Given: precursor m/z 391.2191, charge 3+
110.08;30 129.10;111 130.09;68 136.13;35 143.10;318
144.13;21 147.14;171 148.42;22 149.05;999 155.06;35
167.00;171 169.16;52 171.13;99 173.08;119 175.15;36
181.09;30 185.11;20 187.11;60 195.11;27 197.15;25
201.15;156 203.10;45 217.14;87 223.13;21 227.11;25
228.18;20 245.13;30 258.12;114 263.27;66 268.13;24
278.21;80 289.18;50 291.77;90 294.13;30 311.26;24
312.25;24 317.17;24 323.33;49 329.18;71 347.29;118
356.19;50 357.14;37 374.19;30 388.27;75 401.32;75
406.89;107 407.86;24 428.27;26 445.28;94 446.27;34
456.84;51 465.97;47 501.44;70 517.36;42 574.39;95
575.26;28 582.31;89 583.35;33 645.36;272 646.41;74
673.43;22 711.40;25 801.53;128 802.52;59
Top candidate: AVAEGVAEAARK
How sure: 0.99
Elemental formula: C49H86N16O17
Calculated monoisotopic mass: 1170.6357 Da
Mass error: -0.2 ppm
Share of listed intensity explained: 34%
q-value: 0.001
Protein's organism: Ruminiclostridium cellulolyticum
Measured neutral mass: 1170.635 Da
Order taken from the database: A1-V2, G5-V6, A10-R11
Peaks accounted for: y1-H2O (129.10); a2 (143.10); y1 (147.14); b2 (171.13); y6++ (323.33); y3 (374.19); y8++ (401.32); y4 (445.28); y4 isotope (446.27); y9++ (465.97); y10++ (501.44); y5 (574.39); y5 isotope (575.26); y6 (645.36); y6 isotope (646.41); y8 (801.53); y8 isotope (802.52)

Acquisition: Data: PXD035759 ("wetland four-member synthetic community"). Sample details: organism: Ruminiclostridium cellulolyticum + Desulfovibrio vulgaris + Methanospirillum hungatei + Methanosaeta concilii; strain: H10 + Hildenborough + JF-1 + GP6; material: cells (quad-culture cell pellet); medium: modified VM medium with 10 g/L cellulose. Peptides were produced with trypsin as the protease. Instrument used: LTQ Orbitrap Elite. Fragmentation used: HCD. Fragments were measured at unit resolution, so match them within 0.5 m/z.